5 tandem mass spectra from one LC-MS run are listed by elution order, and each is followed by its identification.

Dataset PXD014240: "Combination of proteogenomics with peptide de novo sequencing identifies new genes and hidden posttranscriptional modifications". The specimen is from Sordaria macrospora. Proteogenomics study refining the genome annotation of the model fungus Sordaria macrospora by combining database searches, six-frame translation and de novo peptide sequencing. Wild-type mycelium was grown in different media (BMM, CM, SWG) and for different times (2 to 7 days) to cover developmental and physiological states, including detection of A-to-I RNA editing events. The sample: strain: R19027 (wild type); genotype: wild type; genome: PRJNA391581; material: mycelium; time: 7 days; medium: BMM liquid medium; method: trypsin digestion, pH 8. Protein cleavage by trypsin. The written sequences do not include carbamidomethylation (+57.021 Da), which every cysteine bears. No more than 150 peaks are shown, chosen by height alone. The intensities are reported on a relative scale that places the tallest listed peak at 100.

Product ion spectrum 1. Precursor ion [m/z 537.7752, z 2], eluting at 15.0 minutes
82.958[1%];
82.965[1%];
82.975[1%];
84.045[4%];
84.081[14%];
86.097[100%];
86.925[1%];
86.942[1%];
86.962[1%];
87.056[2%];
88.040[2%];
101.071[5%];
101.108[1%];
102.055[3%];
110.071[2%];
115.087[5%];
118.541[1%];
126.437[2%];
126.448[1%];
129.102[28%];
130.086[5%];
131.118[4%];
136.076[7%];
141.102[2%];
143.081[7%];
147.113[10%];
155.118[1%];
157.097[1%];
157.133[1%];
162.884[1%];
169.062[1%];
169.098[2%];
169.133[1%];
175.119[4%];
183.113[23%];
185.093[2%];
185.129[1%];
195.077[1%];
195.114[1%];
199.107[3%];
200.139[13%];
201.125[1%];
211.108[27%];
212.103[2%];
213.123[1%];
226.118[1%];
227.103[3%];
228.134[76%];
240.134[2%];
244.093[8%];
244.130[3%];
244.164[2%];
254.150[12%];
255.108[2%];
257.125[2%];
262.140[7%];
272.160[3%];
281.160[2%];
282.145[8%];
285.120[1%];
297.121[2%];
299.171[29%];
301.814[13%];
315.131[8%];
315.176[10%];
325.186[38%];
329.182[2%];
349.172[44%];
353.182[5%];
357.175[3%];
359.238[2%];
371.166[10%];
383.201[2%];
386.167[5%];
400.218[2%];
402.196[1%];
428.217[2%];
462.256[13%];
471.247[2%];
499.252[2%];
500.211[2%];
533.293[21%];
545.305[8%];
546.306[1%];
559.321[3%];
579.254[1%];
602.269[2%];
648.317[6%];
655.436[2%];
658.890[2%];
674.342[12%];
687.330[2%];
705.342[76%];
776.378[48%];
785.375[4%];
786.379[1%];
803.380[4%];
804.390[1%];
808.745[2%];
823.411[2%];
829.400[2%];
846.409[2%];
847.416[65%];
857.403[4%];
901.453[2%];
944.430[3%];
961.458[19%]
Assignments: 84.081 -> Imm-K-NH3; 86.097 -> Imm-L/I; 87.056 -> Imm-N; 88.040 -> Imm-D; 101.108 -> Imm-K; 115.087 -> AA-CO internal; 129.102 -> y1-H2O+; 130.086 -> y1-NH3+; 143.081 -> AA internal; 147.113 -> y1+; 157.133 -> AI-CO internal; 183.113 -> IS-H2O internal; 185.129 -> AI internal; 200.139 -> a2+; 201.125 -> IS internal; 211.108 -> b2-NH3+; 228.134 -> b2+; 244.093 -> AGD internal; 244.130 -> y2-H2O+; 254.150 -> AIS-H2O internal; 257.125 -> NAA internal; 262.140 -> y2+; 272.160 -> AIS internal; 281.160 -> b3-H2O+; 282.145 -> b3-NH3+; 299.171 -> b3+; 315.131 -> AAGD internal; 349.172 -> y3+; 353.182 -> b4-NH3+; 357.175 -> GDAI internal; 462.256 -> y4+; 533.293 -> y5+; 648.317 -> y6+; 687.330 -> y7-H2O+; 705.342 -> y7+; 776.378 -> y8+; 829.400 -> y9-H2O+; 847.416 -> y9+; 944.430 -> y10-NH3+; 961.458 -> y10+
Proposed sequence: LNAAGDAISDK
Probability correct: 99%
PTMs: none | Chemical formula: C44H75N13O18 | Precursor mass error: +0.5 ppm | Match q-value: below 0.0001 | Stretches of unproven order: none

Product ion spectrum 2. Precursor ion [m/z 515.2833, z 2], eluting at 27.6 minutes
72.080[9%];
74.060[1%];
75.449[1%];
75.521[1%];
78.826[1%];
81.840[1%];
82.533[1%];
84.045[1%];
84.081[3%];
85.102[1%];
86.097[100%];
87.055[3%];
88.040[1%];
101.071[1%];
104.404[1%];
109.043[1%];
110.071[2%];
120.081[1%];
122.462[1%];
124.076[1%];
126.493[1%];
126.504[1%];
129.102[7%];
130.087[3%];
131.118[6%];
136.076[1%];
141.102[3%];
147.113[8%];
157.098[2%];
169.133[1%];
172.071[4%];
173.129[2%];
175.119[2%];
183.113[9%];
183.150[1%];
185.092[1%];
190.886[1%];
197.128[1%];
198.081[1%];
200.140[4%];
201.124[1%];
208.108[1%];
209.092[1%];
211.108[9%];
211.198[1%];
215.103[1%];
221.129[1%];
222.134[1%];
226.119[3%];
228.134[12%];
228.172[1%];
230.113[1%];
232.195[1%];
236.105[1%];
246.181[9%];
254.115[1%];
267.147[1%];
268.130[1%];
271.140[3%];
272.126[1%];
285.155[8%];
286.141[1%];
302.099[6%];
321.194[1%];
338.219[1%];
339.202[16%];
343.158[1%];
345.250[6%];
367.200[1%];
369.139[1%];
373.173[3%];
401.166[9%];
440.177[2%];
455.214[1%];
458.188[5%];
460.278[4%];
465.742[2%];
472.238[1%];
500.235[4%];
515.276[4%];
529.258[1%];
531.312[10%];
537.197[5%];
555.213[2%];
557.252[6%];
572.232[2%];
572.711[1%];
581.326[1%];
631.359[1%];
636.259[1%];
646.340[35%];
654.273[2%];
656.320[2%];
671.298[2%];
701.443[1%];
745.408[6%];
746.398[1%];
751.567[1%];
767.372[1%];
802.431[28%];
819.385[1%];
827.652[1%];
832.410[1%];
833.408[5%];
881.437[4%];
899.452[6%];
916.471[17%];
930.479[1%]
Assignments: 72.080 -> Imm-V; 84.081 -> Imm-K-NH3; 86.097 -> Imm-L/I; 87.055 -> Imm-N; 88.040 -> Imm-D; 129.102 -> y1-H2O+; 130.087 -> y1-NH3+; 147.113 -> y1+; 157.098 -> GV internal; 172.071 -> NG internal; 200.140 -> a2+; 211.108 -> b2-NH3+; 215.103 -> VD internal; 228.134 -> b2+; 228.172 -> y2-H2O+; 246.181 -> y2+; 267.147 -> b3-H2O+; 268.130 -> b3-NH3+; 271.140 -> NGV internal; 272.126 -> GVD internal; 285.155 -> b3+; 286.141 -> VDA internal; 302.099 -> DAD internal; 345.250 -> y3+; 367.200 -> b4-NH3+; 401.166 -> VDAD internal; 460.278 -> y4+; 531.312 -> y5+; 646.340 -> y6+; 745.408 -> y7+; 802.431 -> y8+; 899.452 -> y9-NH3+; 916.471 -> y9+
Proposed sequence: INGVDADVVK
Probability correct: 99%
PTMs: none | Chemical formula: C44H76N12O16 | Precursor mass error: +1.8 ppm | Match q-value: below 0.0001 | Stretches of unproven order: none

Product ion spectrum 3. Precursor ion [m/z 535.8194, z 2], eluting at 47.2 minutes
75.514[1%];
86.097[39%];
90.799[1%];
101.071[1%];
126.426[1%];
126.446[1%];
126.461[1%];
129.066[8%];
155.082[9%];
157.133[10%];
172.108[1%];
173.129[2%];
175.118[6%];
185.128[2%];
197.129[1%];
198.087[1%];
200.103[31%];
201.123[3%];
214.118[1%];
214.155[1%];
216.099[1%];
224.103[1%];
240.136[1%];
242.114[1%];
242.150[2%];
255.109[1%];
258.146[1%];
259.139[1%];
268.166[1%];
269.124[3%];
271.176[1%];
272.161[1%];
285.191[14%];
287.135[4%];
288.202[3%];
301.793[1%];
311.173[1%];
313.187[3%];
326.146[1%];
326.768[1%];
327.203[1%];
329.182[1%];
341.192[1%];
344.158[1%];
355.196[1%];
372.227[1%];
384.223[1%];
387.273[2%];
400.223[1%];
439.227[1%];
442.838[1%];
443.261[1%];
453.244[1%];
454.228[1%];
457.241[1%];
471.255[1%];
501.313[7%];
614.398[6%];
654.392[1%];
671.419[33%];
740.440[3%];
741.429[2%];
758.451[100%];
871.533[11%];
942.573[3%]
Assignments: 86.097 -> Imm-L/I; 101.071 -> Imm-Q; 157.133 -> LA-CO internal; 172.108 -> a2+; 175.118 -> y1+; 185.128 -> LA internal; 200.103 -> b2+; 214.155 -> QL-CO internal; 242.150 -> QL internal; 269.124 -> NAT-H2O internal; 271.176 -> y2-NH3+; 285.191 -> a3+; 287.135 -> NAT internal; 288.202 -> y2+; 313.187 -> b3+; 372.227 -> y3-NH3+; 384.223 -> b4+; 443.261 -> y4-NH3+; 740.440 -> y7-H2O+; 741.429 -> y7-NH3+; 758.451 -> y7+; 871.533 -> y8+
Proposed sequence: AQLAINATLR
Probability correct: 90%
PTMs: none | Chemical formula: C46H83N15O14 | Precursor mass error: -0.1 ppm | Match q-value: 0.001 | Stretches of unproven order: A1-Q2, I5-T8

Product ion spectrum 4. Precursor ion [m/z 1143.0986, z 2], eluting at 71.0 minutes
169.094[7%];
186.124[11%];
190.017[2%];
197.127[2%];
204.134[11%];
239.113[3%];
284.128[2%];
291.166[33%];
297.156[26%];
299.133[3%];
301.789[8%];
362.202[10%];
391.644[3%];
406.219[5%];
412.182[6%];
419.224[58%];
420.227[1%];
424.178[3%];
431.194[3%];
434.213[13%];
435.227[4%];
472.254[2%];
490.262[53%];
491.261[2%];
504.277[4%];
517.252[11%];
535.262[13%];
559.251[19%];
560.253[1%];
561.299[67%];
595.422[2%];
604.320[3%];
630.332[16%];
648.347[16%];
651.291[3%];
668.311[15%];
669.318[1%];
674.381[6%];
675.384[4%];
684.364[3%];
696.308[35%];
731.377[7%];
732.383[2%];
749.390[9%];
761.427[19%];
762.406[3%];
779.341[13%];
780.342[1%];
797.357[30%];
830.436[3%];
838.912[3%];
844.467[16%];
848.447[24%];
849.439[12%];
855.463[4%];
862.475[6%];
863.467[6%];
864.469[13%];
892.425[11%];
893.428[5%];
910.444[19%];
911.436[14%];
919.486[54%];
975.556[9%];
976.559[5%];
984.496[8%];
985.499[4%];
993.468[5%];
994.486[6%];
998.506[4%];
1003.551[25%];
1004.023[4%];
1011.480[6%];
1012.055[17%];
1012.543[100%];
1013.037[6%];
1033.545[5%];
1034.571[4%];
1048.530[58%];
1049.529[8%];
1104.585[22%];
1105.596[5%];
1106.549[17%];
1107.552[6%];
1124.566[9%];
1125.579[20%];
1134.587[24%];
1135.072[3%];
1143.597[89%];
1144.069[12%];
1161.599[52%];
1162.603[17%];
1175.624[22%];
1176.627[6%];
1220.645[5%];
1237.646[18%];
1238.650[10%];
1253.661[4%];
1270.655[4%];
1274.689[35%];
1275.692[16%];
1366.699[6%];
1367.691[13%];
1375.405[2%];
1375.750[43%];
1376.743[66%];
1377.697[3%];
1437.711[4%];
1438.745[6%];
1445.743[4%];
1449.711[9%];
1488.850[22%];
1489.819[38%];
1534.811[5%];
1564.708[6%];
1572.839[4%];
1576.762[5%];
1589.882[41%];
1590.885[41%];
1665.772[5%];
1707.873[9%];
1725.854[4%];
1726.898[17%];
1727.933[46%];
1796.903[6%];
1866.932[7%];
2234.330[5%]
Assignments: 186.124 -> y2-H2O+; 204.134 -> y2+; 239.113 -> HT internal; 291.166 -> y3+; 297.156 -> PAQ internal; 362.202 -> y4+; 412.182 -> DPAQ internal; 419.224 -> y5+; 420.227 -> y5+ iso1; 431.194 -> b4+; 434.213 -> PAQH internal; 472.254 -> y6-H2O+; 490.262 -> y6+; 491.261 -> y6+ iso1; 535.262 -> PAQHT internal; 559.251 -> b5+; 560.253 -> b5+ iso1; 561.299 -> y7+; 648.347 -> PAQHTI internal; 668.311 -> a6+; 669.318 -> a6+ iso1; 674.381 -> y8+; 675.384 -> y8+ iso1; 696.308 -> b6+; 761.427 -> y9+; 779.341 -> b7-H2O+; 780.342 -> b7-H2O+ iso1; 797.357 -> b7+; 830.436 -> y10-H2O+; 848.447 -> y10+; 855.463 -> y18-NH3++; 892.425 -> b8-H2O+; 893.428 -> b8-H2O+ iso1; 910.444 -> b8+; 919.486 -> y11+; 993.468 -> b9-H2O+; 1003.551 -> y21-NH3++; 1011.480 -> b9+; 1012.055 -> y21++; 1048.530 -> y12+; 1049.529 -> y12+ iso1; 1106.549 -> b10-H2O+; 1107.552 -> b10-H2O+ iso1; 1124.566 -> b10+; 1134.587 -> precursor-NH3++; 1161.599 -> y13+; 1162.603 -> y13+ iso1; 1220.645 -> b11-NH3+; 1237.646 -> b11+; 1238.650 -> b11+ iso1; 1274.689 -> y14+; 1275.692 -> y14+ iso1; 1366.699 -> b12+; 1375.750 -> y15+; 1376.743 -> y15+ iso1; 1437.711 -> b13+; 1488.850 -> y16+; 1572.839 -> y17-NH3+; 1589.882 -> y17+; 1590.885 -> y17+ iso1; 1707.873 -> b16-NH3+; 1726.898 -> y18+; 1866.932 -> b18+
Proposed sequence: FDPAQHTITLLEASSIAAGASGK
Probability correct: 99%
PTMs: none | Chemical formula: C100H161N27O34 | Precursor mass error: +5.6 ppm | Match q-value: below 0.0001 | Stretches of unproven order: F1-D2, P3-A4, G22-K23
Probably mixed in: LTAGDYTDGSEAATSELVESLR (2+, m/z 1143.04): 504.277 -> y4+; 1033.545 -> y9+; 1104.585 -> y10+; 1175.624 -> y11+

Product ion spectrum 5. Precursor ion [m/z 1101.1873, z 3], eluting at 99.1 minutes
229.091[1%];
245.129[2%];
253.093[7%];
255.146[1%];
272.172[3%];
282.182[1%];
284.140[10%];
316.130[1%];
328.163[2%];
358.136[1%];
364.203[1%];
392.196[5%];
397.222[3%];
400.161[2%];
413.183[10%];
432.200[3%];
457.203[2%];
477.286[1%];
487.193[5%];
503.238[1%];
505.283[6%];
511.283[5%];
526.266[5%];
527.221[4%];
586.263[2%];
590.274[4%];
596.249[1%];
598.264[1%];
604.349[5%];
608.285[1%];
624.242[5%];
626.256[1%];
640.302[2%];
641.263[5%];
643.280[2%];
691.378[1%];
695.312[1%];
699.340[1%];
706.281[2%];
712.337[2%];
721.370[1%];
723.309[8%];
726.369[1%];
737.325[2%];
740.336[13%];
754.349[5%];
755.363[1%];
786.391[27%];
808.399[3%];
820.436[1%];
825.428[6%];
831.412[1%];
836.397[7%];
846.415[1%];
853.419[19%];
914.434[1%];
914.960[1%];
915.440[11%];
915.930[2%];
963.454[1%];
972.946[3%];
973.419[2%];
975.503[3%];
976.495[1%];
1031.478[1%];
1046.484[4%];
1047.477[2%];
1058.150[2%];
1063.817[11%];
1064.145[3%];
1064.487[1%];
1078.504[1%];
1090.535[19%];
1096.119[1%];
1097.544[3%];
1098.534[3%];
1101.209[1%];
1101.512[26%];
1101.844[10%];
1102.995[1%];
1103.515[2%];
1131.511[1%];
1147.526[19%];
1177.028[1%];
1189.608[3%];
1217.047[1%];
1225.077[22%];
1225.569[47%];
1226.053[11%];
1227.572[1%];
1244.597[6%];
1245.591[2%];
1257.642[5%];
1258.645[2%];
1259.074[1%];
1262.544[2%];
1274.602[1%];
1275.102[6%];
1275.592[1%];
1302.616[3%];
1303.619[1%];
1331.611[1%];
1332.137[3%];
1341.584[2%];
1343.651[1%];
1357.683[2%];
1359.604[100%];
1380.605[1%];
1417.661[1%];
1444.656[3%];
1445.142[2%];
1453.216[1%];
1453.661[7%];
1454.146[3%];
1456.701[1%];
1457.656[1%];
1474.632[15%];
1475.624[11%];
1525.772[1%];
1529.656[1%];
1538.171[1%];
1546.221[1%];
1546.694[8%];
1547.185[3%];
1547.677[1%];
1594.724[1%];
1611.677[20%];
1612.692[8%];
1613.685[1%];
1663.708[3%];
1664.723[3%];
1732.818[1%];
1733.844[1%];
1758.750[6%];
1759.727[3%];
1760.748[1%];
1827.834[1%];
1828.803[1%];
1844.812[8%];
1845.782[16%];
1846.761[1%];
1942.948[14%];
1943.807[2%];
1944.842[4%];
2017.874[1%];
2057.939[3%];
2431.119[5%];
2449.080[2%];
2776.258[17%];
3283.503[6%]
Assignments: 229.091 -> NN internal; 245.129 -> PF internal; 253.093 -> HD internal; 255.146 -> y2-NH3+; 272.172 -> y2+; 284.140 -> PW internal; 316.130 -> WE internal; 328.163 -> NNV internal; 358.136 -> ENN internal; 392.196 -> PFF internal; 397.222 -> b3+; 400.161 -> FHD internal; 413.183 -> PWE internal; 432.200 -> y3+; 457.203 -> ENNV internal; 487.193 -> SFHD internal; 503.238 -> y4+; 505.283 -> PFFL internal; 526.266 -> b4+; 527.221 -> PWEN internal; 590.274 -> y5+; 604.349 -> PFFLV internal; 640.302 -> b5+; 641.263 -> PWENN internal; 691.378 -> PFFLVS internal; 737.325 -> b6-NH3+; 740.336 -> PWENNV internal; 754.349 -> b6+; 786.391 -> y7+; 825.428 -> a7+; 836.397 -> b7-NH3+; 853.419 -> b7+; 915.440 -> y8+; 963.454 -> b16-NH3++; 972.946 -> y17++; 1046.484 -> y9+; 1097.544 -> b9+; 1102.995 -> y19++; 1147.526 -> y10+; 1225.077 -> y21++; 1225.569 -> y21++ iso1; 1227.572 -> b10-NH3+; 1244.597 -> b10+; 1245.591 -> b10+ iso1; 1262.544 -> y11+; 1274.602 -> y22++; 1331.611 -> y23++; 1341.584 -> y12-H2O+; 1357.683 -> b11+; 1359.604 -> y12+; 1444.656 -> y25-NH3++; 1474.632 -> y13+; 1475.624 -> y13+ iso1; 1525.772 -> b13-H2O+; 1546.221 -> y26++; 1594.724 -> y27++; 1611.677 -> y14+; 1612.692 -> y14+ iso1; 1613.685 -> y14+ iso2; 1758.750 -> y15+; 1845.782 -> y16+; 1942.948 -> b16+; 1944.842 -> y17+; 2057.939 -> y18+; 2431.119 -> y21-H2O+; 2449.080 -> y21+; 2776.258 -> y24+
Proposed sequence: IPWENNVPFFLVSFHDPDTMEPVSACPR
Probability correct: 99%
PTMs: only the fixed ones | Chemical formula: C151H217N37O43S2 | Precursor mass error: +0.9 ppm | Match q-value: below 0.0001 | Stretches of unproven order: P8-F9, P22-V23, P27-R28